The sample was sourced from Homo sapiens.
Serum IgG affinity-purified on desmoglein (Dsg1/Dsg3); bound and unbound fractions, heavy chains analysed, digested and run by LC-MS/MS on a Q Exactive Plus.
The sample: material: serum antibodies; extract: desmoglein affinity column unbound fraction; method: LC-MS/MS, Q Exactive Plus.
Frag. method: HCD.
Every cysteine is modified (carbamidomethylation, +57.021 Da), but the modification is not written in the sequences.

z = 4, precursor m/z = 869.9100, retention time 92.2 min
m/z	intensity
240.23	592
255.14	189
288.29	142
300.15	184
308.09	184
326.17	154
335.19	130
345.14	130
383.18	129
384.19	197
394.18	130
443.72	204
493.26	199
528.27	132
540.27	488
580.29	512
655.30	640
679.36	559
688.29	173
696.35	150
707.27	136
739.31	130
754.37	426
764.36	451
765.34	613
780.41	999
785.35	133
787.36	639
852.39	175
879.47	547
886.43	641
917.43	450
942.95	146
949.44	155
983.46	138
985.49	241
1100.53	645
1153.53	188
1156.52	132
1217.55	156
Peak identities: b10 at 1100.53; b8 at 886.43; y6 at 655.30; b7 at 787.36; y5 at 540.27; y8 at 917.43; y7 at 754.37; b9 at 985.49; y3 at 384.19; y2 at 255.14; a3 at 300.15; y14-NH3²⁺ at 852.39; b6 at 688.29; y10 at 1217.55; PEV internal at 326.17; b5 at 528.27; SQE internal at 345.14
Top hit: TPEVTCVVVDVSQEDPEVQFNWYVDGVEVH as its M+1 isotope
Certainty: 0.90
Intensity explained: 46%
Organism: Homo sapiens